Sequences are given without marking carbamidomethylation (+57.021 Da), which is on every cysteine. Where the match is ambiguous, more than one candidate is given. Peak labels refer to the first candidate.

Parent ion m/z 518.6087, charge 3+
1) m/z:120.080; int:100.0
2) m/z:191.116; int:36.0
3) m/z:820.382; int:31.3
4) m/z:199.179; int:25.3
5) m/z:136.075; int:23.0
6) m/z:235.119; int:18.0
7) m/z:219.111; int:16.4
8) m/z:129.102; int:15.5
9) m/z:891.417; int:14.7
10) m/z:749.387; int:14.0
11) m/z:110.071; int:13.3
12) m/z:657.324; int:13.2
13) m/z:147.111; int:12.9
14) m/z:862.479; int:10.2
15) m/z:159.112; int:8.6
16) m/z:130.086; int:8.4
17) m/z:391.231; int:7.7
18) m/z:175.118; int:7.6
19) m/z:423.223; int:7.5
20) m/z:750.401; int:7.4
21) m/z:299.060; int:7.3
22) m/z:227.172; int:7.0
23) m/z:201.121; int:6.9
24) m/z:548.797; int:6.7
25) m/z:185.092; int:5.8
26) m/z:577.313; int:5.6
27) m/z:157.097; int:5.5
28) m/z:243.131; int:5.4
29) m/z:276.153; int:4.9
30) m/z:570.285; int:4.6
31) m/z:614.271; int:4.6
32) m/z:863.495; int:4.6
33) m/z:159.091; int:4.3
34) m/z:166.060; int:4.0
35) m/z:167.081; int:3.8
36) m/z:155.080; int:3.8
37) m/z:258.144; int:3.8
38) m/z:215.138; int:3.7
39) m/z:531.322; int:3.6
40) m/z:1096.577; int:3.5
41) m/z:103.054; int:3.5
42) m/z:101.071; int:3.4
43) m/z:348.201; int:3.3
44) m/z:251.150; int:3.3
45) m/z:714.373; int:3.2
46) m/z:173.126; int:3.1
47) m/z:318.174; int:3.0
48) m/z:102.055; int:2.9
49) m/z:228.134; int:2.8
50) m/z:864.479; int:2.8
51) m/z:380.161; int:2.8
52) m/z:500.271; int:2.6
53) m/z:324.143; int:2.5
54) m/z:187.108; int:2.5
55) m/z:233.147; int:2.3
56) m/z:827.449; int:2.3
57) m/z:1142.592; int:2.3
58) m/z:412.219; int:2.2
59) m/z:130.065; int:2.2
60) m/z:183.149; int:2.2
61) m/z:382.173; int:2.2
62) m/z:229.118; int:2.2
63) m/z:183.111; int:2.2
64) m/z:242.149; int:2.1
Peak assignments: [(120.080, "Imm-F"), (129.102, "y1-H2O"), (110.071, "Imm-H"), (147.111, "y1"), (130.086, "y1-NH3"), (391.231, "y3"), (185.092, "b2"), (577.313, "y4"), (157.097, "a2"), (614.271, "b6"), (159.091, "Imm-W"), (167.081, "b2-H2O"), (101.071, "Imm-Q"), (714.373, "y5"), (827.449, "y6"), (1142.592, "y9"), (412.219, "b4")]
Interpretation: PSVQSDILHWPFK, 95%
Modified residues: none
Elemental formula: C74H108N18O19
Calculated mass: 1552.8038 Da
Mass error: +0.3 ppm
Share of listed intensity explained: 36%
Neutral mass: 1552.804 Da
Cleavage: one end was not made by the enzyme
Order not fixed by the main ion series: P1-S2, V3-Q4, S5-D6, P11-F12

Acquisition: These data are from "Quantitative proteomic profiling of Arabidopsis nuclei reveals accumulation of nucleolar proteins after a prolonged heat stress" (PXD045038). Sample: Arabidopsis thaliana. The study asks how heat stress changes the nuclear proteome of Arabidopsis seedlings. Nuclei were isolated from 15-day-old Col-0 seedlings at 22 °C, after 37 °C for 4 h or 24 h, and after 24 h recovery at 22 °C, with three biological replicates each, and analysed by label-free quantification. Experimental condition: strain: Col-0; material: seedling nuclei; time: 15-day-old seedlings; medium: MS medium with 1% sucrose; extract: nuclear protein extract. The peptides come from proteins digested with trypsin. Data acquired on Q Exactive Plus.